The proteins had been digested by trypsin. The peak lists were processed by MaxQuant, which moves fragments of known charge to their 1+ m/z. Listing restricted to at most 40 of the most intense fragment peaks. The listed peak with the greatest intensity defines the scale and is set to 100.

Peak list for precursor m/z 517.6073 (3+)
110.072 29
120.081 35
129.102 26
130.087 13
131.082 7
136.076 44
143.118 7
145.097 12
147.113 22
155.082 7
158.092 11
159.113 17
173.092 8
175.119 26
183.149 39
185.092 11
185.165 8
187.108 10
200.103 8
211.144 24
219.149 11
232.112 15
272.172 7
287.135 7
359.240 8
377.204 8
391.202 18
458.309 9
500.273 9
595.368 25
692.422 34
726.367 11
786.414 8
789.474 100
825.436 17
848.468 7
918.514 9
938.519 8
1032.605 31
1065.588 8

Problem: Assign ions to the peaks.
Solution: imm(H) = 110.072, imm(F) = 120.081, a2 = 145.097, b2-H2O = 155.082, y1-NH3 = 158.092, b2 = 173.092, y1 = 175.119, internal-AQ = 200.103, b3 = 287.135, y3 = 359.240, y4 = 458.309, y5 = 595.368, y6 = 692.422, y7 = 789.474, y8 = 918.514, y9 = 1065.588

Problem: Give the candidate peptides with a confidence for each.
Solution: ATNAQFEPPHVLAR (almost certain)

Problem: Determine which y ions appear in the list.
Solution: y1, y3, y4, y5, y6, y7, y8 and y9.

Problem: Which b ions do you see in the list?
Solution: b2 and b3.

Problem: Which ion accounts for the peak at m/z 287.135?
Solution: The ion b3 accounts for m/z 287.135: the first 3 residues (ATN), charge 1+.